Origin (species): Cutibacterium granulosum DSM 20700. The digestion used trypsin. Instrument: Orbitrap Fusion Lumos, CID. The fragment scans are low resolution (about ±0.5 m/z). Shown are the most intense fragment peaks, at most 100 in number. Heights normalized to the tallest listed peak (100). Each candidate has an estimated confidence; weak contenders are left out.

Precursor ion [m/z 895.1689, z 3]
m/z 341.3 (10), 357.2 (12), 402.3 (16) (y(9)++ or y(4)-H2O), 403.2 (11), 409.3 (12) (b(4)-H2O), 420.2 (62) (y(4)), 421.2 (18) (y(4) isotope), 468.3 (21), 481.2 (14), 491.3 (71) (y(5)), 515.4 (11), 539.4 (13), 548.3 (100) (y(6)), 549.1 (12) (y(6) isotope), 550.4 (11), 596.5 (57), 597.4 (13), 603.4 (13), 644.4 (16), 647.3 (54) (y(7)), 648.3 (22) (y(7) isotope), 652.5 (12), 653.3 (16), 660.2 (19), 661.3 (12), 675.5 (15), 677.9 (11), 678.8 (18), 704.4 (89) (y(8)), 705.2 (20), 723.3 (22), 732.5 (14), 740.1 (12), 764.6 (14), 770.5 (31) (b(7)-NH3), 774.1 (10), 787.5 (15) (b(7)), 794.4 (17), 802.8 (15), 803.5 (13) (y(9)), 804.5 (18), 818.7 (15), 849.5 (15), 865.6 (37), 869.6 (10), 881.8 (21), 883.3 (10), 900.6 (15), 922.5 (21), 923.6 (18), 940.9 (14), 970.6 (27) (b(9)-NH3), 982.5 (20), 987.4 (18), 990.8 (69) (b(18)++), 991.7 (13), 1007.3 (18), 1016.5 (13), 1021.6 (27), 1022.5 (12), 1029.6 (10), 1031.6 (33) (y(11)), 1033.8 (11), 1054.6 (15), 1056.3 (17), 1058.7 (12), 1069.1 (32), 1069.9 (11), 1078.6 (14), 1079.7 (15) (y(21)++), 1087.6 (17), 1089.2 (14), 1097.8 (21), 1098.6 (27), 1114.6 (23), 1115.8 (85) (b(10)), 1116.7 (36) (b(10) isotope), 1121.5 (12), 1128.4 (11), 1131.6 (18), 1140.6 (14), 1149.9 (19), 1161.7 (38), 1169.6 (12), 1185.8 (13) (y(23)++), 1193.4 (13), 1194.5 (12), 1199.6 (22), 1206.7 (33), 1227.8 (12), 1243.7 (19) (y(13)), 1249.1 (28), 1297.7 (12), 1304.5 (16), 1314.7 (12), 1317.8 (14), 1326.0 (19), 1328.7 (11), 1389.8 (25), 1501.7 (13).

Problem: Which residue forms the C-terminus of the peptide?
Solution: Arginine (R)

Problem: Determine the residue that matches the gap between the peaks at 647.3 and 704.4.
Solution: The difference is 57.1, which corresponds to glycine (G), residue mass 57.0.

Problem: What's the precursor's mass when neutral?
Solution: 2682.485 Da, calculated as (m/z − 1.00728) × 3.

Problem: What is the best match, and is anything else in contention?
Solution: LISIVNFVTQPIDLVDLVGVGAGMGR 99%

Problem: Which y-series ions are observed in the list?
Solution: y4, y5, y6, y7, y8, y9, y11, y13, y21 and y23.